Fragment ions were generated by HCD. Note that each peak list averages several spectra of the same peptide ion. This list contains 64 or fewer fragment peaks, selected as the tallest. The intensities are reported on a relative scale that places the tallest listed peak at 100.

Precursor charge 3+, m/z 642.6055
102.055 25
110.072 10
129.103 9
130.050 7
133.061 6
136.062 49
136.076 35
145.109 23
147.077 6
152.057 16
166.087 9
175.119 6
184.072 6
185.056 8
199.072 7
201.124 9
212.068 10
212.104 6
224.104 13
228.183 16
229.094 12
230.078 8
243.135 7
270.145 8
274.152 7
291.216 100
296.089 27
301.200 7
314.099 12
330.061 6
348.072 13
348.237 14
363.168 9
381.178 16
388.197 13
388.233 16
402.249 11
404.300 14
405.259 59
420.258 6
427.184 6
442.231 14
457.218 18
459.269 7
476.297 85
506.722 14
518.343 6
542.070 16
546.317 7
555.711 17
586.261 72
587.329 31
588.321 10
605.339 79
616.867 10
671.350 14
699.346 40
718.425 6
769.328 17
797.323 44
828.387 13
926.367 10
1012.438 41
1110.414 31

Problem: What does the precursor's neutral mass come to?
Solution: The calculation (m/z − 1.00728) × 3 returns 1924.795 Da.

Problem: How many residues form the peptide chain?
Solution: Residues: 13.

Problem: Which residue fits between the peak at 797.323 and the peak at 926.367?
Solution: Observed difference: 129.044. Matching residue: glutamate (E). Residue mass: 129.043.

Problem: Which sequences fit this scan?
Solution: (itraq4)-ENS(ph)EIES(ph)DIEANK(itraq4)
Conf.: firm
Also possible: n/a

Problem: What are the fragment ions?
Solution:
291.216,y1+
405.259,y2+
476.297,y3+
605.339,y4+
718.425,y5+
274.152,b1+
388.197,b2+
797.323,b5+
926.367,b6+
388.233,y2-NH3+
459.269,y3-NH3+
587.329,y4-H2O+
457.218,b3-H3PO4+
586.261,b4-H3PO4+
699.346,b5-H3PO4+
828.387,b6-H3PO4+
1110.414,b8-H3PO4+
769.328,a5+
243.135,int. EI
102.055,imm. E
145.109,cleaved tag

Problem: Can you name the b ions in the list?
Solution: b1, b2, b5 and b6.

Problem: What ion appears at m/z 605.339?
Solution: The m/z 605.339 peak is y4+, meaning the last 4 residues (EANK), charge 1+.

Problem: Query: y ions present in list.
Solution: y1, y2, y3, y4 and y5.